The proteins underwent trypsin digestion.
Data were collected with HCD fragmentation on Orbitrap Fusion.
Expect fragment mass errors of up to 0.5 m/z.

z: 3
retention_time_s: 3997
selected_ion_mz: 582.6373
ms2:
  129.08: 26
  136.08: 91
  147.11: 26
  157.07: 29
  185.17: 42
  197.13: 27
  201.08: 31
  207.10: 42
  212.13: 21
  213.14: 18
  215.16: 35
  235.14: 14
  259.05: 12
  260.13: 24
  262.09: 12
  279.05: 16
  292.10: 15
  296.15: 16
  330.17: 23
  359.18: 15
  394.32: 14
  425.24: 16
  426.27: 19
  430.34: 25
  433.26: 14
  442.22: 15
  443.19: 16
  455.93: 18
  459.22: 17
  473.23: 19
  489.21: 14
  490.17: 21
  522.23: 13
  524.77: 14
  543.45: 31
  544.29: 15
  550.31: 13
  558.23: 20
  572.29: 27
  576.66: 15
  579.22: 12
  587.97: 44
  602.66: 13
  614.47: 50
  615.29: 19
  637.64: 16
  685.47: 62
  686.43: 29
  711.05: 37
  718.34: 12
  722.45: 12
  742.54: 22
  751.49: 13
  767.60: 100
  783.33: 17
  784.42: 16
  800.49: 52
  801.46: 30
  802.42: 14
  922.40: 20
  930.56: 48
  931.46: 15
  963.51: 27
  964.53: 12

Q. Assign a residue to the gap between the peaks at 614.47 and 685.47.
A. Here the gap is 71.00, a match for alanine (A) with its residue mass of 71.04.

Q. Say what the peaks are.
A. imm Y at 136.08 | y7 at 685.47 | y8 or b15++ at 800.49 | y6 at 614.47 | y11++ at 587.97 | a2 at 215.16 | y5 at 543.45 | y7 isotope at 686.43 | b5 at 572.29 | y9 at 963.51 | y1-H2O at 129.08 | y1 at 147.11 | y4 at 430.34 | y2 at 260.13 | y6 isotope at 615.29 | b7 at 783.33 | b4 at 443.19 | b4-H2O at 425.24 | b3-H2O at 296.15 | prec-H2O+++ at 576.66 | y3 at 359.18 | b9-H2O++ at 522.23 | y9 isotope at 964.53

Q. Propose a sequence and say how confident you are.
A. EIAEEPNYDAALAVLK [0.99]

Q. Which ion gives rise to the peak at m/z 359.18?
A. The m/z 359.18 peak is y3, meaning the last 3 residues (VLK), charge 1+.